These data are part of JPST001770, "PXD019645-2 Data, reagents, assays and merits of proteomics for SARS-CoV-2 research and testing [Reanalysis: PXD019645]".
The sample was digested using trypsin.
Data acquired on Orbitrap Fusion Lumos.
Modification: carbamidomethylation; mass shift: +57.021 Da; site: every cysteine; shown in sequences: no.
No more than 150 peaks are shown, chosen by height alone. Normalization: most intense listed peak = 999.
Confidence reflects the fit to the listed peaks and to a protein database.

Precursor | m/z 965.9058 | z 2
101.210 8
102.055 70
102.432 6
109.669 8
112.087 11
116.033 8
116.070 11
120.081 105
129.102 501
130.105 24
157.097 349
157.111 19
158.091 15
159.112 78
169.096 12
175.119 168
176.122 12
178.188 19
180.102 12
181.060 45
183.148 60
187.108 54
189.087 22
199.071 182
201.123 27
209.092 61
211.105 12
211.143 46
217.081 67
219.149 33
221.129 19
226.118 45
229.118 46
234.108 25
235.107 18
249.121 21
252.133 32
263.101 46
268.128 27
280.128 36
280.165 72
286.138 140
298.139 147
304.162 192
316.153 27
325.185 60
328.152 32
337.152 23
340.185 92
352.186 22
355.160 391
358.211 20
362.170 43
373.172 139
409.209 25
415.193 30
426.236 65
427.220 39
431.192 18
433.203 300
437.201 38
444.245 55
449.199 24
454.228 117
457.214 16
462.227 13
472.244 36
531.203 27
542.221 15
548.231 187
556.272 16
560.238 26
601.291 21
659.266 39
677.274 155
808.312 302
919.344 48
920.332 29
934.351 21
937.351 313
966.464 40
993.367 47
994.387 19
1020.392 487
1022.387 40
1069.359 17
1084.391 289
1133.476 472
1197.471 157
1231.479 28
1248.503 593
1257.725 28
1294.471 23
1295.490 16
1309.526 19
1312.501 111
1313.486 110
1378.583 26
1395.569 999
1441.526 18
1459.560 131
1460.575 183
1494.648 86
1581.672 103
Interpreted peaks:
y1 +R 175.119
y2 +E 304.162
y3 +E 433.203
y4 +D 548.231
y5 +E 677.274
y6 +M 808.312
y7 +E 937.351
y8 +M[Oxidation] 1084.391
y9 +I 1197.471
y10 +D 1312.501
y11 +F 1459.560
b2 +GV 157.097
b3 +E 286.138
b4 +S 373.172
b5 +V 472.244
y1-NH3 158.091
y3-H2O 415.193
y4-NH3 531.203
y5-H2O 659.266
y7-H2O 919.344
y7-NH3 920.332
y8-CH4SO 1020.392
y9-CH4SO 1133.476
y10-CH4SO 1248.503
y10-NH3 1295.490
y11-CH4SO 1395.569
y12-CH4SO 1494.648
y13-CH4SO 1581.672
b3-H2O 268.128
b4-H2O 355.160
b5-H2O 454.228
b6-H2O 601.291
a2 129.102
a5 444.245
internal SV-CO 159.112
internal SV-H2O 169.096
internal SV 187.108
internal ES-CO 189.087
internal ES-H2O 199.071
internal VE-CO 201.123
internal ES 217.081
internal VE 229.118
internal FD-CO 235.107
internal FD 263.101
internal VFD 362.170
internal SVFD 449.199
immonium E 102.055
immonium R-NH3 112.087
immonium F 120.081
a2+i 130.105
y1+i 176.122
y11+i 1460.575
Sequence: GVESVFDIM[Oxidation]EMEDEER
Confidence: 99%
Also possible: none
Modifications: oxidation on M9
Monoisotopic mass: 1929.7972 Da
Mass error: -0.1 ppm
Intensity explained: 82%
Cleavages seen: 14 of 15
Precursor neutral mass: 1929.797 Da
Stretches of unproven order: G1-V2